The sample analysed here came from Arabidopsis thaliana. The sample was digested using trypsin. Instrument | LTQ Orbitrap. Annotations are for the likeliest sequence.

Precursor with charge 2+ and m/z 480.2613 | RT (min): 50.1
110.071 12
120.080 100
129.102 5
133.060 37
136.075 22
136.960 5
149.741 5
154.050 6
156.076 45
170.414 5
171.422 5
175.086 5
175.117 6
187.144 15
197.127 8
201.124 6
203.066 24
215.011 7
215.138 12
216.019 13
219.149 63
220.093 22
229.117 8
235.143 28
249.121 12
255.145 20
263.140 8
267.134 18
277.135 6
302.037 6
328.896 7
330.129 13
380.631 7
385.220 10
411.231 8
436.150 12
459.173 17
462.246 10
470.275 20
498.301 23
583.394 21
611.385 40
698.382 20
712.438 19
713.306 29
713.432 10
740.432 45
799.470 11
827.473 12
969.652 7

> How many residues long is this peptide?
Residue count: 8.

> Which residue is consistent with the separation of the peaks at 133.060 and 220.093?
The peaks are 87.033 apart, matching serine (S) with residue mass 87.032.

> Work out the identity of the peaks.
| m/z | ion |
|---|---|
| 133.06 | y(1) |
| 203.07 | y(2)-NH3 |
| 220.09 | y(2) |
| 385.22 | b(3) |
| 498.30 | b(4) |
| 583.39 | a(5) |
| 611.39 | b(5) |
| 712.44 | a(6) |
| 740.43 | b(6) |
| 799.47 | a(7) |
| 827.47 | b(7) |

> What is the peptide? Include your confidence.
LRDLIESN
Match confidence: 98%